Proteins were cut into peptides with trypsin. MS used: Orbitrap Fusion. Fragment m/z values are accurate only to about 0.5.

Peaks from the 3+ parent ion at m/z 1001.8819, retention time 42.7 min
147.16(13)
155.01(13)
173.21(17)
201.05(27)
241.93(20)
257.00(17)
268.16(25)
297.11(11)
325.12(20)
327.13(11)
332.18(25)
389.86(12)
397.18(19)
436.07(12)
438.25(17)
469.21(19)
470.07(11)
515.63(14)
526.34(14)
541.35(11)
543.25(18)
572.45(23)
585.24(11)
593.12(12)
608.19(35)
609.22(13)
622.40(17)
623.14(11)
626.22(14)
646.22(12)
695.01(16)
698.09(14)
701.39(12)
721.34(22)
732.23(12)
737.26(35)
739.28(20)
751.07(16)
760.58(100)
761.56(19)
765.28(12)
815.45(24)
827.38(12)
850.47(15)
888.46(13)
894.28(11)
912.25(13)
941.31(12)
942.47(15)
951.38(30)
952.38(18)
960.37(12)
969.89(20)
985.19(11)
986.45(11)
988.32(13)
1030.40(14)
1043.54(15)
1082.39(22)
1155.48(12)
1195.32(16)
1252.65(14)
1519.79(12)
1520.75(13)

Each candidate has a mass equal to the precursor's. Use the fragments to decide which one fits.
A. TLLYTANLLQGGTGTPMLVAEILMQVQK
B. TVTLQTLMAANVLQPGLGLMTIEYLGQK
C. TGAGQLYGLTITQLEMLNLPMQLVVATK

B fits best.

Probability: 99%
Matched peaks: {"y1": 147.16, "b2": 201.05, "y3": 332.18, "b4-18": 397.18, "b5": 543.25, "y5": 608.19, "y5 13C": 609.22, "b6-18": 626.22, "y6": 737.26, "b7-18": 739.28, "y14(2+)": 760.58, "y15-18(2+)": 815.45, "y7": 850.47, "b8": 888.46, "b9-17": 942.47, "y8": 951.38, "y8 13C": 952.38, "b10": 1030.40, "y9": 1082.39, "y11": 1252.65, "y14": 1519.79, "y14 13C": 1520.75}